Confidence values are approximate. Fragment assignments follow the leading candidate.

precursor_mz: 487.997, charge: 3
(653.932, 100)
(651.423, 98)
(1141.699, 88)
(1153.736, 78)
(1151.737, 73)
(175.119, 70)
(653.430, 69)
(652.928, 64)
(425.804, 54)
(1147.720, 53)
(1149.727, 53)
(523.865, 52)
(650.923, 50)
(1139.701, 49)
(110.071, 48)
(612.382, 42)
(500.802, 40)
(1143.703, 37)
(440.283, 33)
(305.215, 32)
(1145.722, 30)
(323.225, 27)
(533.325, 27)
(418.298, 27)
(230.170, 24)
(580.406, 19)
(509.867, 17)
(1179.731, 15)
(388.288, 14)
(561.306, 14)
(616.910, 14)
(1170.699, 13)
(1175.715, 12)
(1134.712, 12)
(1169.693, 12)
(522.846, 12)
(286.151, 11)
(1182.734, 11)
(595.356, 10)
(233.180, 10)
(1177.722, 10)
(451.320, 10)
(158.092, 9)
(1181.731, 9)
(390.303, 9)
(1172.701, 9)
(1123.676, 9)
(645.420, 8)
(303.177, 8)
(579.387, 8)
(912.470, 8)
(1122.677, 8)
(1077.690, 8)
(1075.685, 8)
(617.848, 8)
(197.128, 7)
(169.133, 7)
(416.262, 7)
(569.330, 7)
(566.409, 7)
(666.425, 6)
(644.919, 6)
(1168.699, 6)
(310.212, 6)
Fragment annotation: 175.119 -> y1, 425.804 -> b2 2+, 523.865 -> b4 2+, 612.382 -> y5, 305.215 -> whole tag, 418.298 -> b1, 580.406 -> b5 2+, 522.846 -> y6 2+, 286.151 -> y2-NH3, 595.356 -> y5-NH3, 158.092 -> y1-NH3, 390.303 -> a1, 303.177 -> y2, 416.262 -> y3
Best candidate: (tmtpro)-LK(tmtpro)PVLQR
Conf.: very high, 99%
Mods: a TMTpro tag on the N-terminus and a TMTpro tag on K2 | Chemical formula: C55[13C]14H122N14[15N]4O15 | Matched intensity: 21% | Bonds covered: 5 of 6 | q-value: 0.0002 | Precursor neutral mass: 1460.969 Da | Residues the ladder does not order: P3-V4

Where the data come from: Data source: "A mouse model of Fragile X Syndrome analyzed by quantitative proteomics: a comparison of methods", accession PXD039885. Sample organism: Mus musculus. Sample conditions: material: cerebellum; tmt mix: wild type and Fmr1 knockout. The enzyme used for digestion was trypsin. The instrument in this experiment was Orbitrap Eclipse; ions were fragmented by HCD.